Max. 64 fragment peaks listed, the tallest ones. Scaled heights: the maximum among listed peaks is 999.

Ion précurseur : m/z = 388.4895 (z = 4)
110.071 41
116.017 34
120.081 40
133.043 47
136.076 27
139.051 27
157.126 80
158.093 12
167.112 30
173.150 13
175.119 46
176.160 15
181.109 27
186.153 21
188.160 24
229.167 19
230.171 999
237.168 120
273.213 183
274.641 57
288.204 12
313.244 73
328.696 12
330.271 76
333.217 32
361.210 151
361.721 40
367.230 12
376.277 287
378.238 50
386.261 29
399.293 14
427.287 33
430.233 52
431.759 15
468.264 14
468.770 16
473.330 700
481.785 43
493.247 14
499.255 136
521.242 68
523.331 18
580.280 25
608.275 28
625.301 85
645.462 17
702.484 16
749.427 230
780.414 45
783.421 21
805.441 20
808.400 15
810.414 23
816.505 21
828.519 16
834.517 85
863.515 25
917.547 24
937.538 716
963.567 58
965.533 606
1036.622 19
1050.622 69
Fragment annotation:
ion	m/z
y1	376.28
y2	473.33
y2++	237.17
b1	361.21
b2	521.24
b3	608.28
b4	965.53
a1	333.22
a2	493.25
a3	580.28
a4	937.54
C(cam) immonium	133.04
intact tag	230.17
Best candidate: [TMT6plex]-MC[Carbamidomethyl]SK[TMT6plex]LPK[TMT6plex] [0.99]
PTMs: a TMT 6/10/11-plex tag on the N-terminus, carbamidomethylation on C2, a TMT 6/10/11-plex tag on K4 and a TMT 6/10/11-plex tag on K7 | Molecular formula: C60[13C]12H126N13[15N]3O16S2 | Theoretical neutral mass: 1549.9293 Da | Precursor mass error: -0.2 ppm | Intensity explained: 64% | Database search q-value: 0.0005 | Protein: Prosaposin (PSAP, P07602) | Protein's organism: Homo sapiens | Order taken from the database: none

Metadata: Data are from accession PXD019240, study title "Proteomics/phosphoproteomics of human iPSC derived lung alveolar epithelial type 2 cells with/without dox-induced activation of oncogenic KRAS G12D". Source species: Homo sapiens. Experimental condition: strain: iPSC line with NKX2-1 GFP and SFTPC tdTomato reporters; material: iPSC-derived alveolar epithelial type 2 cells; genotype: doxycycline-inducible KRAS G12D in AAVS1; extract: whole proteome; tmt mix: doxycycline vs vehicle. Enzyme used for proteolysis: trypsin. Measurements were performed with Q Exactive HF-X as the instrument. Fragment peaks have been charge-reduced to 1+ wherever their charge could be determined.